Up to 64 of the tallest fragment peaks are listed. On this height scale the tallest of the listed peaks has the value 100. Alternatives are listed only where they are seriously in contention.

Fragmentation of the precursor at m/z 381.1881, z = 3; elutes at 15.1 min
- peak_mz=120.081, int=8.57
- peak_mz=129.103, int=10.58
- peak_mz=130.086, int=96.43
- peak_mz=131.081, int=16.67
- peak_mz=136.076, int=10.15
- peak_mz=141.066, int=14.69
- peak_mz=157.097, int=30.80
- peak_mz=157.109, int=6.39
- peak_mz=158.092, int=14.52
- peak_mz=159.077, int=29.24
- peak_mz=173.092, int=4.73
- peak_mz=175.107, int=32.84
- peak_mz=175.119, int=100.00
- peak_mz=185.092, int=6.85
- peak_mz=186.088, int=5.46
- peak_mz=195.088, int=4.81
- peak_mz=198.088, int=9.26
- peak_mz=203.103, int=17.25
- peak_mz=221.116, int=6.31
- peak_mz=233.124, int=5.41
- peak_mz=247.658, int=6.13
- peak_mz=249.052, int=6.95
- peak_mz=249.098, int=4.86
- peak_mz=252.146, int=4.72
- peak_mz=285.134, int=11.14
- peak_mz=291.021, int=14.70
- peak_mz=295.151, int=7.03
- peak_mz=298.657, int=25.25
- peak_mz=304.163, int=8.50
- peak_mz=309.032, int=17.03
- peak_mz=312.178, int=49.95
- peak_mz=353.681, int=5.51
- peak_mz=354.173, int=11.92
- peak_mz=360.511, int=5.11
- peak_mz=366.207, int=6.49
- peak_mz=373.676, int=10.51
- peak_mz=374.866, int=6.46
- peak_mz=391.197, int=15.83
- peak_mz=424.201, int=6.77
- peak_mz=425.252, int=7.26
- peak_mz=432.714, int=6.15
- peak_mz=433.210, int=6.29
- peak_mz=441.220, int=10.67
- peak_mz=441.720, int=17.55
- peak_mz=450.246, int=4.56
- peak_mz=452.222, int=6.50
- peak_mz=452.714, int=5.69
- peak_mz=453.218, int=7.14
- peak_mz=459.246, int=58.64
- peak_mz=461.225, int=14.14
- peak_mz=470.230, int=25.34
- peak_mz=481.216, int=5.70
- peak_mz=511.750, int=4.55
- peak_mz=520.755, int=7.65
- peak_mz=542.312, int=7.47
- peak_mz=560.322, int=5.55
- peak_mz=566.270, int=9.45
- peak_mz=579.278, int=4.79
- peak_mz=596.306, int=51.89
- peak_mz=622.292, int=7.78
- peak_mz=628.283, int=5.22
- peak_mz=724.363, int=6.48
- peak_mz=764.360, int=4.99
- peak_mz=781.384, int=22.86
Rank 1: TTGTGQHFHR
Match confidence: confident, 99%
Also possible: nothing close
Chemical formula: C48H72N18O15 | Calculated monoisotopic mass: 1140.5425 Da | Precursor mass error: +0.0 ppm | Share of listed intensity explained: 62% | Observed mass: 1140.542 Da
Peak annotations:
175.119: y1 +R
312.178: y2 +H
459.246: y3 +F
596.306: y4 +H
298.657: y4++
724.363: y5 +Q
781.384: y6 +G
391.197: y6++
441.720: y7++ +T
470.230: y8++ +G
520.755: y9++ +T
203.103: b2 +TT
157.109: y1-H2O
158.092: y1-NH3
295.151: y2-NH3
579.278: y4-NH3
354.173: y5-NH3++
764.360: y6-NH3
432.714: y7-H2O++
433.210: y7-NH3++
461.225: y8-H2O++
511.750: y9-H2O++
185.092: b2-H2O
175.107: a2
131.081: int TG-CO
141.066: int TG-H2O
159.077: int TG
186.088: int GQ
285.134: int HF
120.081: imm(F)

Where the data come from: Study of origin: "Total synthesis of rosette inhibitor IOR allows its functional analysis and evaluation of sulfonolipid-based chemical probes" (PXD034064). Cleavage enzyme: trypsin.